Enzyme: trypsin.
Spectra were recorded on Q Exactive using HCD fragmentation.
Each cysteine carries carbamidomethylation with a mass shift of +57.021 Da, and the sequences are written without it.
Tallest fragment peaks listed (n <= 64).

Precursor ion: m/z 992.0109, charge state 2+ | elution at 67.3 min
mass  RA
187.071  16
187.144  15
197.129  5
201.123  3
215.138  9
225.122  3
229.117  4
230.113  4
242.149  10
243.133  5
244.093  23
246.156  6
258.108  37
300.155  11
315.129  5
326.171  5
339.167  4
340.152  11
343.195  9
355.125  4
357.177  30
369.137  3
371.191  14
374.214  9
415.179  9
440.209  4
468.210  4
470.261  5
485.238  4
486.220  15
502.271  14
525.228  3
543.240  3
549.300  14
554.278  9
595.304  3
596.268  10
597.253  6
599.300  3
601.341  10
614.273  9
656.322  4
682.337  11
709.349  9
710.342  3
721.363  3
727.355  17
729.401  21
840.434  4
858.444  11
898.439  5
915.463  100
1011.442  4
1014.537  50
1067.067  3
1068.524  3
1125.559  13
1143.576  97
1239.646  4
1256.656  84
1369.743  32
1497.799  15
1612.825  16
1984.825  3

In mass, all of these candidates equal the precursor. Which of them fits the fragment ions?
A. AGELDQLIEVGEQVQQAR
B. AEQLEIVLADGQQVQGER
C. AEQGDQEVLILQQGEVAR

Choice A (AGELDQLIEVGEQVQQAR). The b and y ion matches total 18 for A, 0 for B and 1 for C.

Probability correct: 0.99
Peak assignments: 187.071 -> internal-GE; 201.123 -> internal-LD-CO; 215.138 -> internal-EL-CO; 225.122 -> internal-EL-H2O; 229.117 -> internal-LD; 230.113 -> a3; 242.149 -> internal-QL; 243.133 -> internal-EL; 244.093 -> internal-DQ; 246.156 -> y2; 258.108 -> b3; 300.155 -> internal-GEL; 315.129 -> internal-GEQ; 343.195 -> a4; 357.177 -> internal-LDQ; 371.191 -> b4; 374.214 -> y3; 415.179 -> internal-GELD; 468.210 -> b5-H2O; 470.261 -> internal-LDQL; 485.238 -> internal-EQVQ; 486.220 -> b5; 502.271 -> y4; 596.268 -> b6-H2O; 597.253 -> b6-NH3; 601.341 -> y5; 614.273 -> b6; 709.349 -> b7-H2O; 710.342 -> b7-NH3; 727.355 -> b7; 729.401 -> y6; 858.444 -> y7; 898.439 -> y8-NH3; 915.463 -> y8; 1014.537 -> y9; 1143.576 -> y10; 1256.656 -> y11; 1369.743 -> y12; 1497.799 -> y13; 1612.825 -> y14